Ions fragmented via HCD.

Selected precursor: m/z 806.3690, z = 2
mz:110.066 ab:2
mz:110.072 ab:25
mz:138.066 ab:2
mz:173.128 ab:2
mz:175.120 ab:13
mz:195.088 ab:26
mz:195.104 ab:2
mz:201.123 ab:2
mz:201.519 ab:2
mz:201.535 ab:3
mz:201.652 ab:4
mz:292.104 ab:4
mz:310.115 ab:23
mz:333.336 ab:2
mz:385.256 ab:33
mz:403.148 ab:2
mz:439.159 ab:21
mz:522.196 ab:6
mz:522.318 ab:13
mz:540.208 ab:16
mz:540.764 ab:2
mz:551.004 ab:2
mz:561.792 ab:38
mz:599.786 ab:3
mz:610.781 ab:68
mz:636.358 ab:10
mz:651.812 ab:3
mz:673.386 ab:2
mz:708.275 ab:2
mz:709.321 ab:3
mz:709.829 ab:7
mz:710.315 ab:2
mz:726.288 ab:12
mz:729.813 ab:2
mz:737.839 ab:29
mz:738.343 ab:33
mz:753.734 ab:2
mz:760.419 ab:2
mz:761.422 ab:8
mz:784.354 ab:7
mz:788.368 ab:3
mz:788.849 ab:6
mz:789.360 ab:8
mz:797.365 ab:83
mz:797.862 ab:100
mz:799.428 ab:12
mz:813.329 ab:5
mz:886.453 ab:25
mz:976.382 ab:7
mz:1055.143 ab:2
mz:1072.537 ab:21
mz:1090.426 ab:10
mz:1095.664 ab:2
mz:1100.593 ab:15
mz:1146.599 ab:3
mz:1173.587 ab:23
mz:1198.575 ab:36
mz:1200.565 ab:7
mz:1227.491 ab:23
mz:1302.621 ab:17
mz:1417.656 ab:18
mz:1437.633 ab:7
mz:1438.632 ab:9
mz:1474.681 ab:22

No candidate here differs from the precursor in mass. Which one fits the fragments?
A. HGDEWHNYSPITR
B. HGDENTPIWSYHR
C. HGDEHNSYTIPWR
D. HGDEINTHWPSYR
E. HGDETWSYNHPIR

Candidate E: HGDETWSYNHPIR. A count of matched b and y ions gives 12 for A, 12 for B, 12 for C, 12 for D and 24 for E.

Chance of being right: 0.99
Peaks accounted for:
imm. H	110.072
y1	175.120
b2	195.088
b3-H2O	292.104
b3	310.115
y3	385.256
int GDET	403.148
b4	439.159
b5-H2O	522.196
y4	522.318
b5	540.208
y5	636.358
y10^2+	651.812
b6-H2O	708.275
y11^2+	709.321
b12-H2O^2+	710.315
b6	726.288
y12^2+	737.839
y12^2+ 13C	738.343
precursor-H2O^2+	797.365
precursor-NH3^2+	797.862
y6	799.428
b7	813.329
y7	886.453
b8	976.382
y8	1072.537
b9	1090.426
y9	1173.587
b10	1227.491
y10	1302.621
y11	1417.656
b12	1437.633
b12 13C	1438.632
y12	1474.681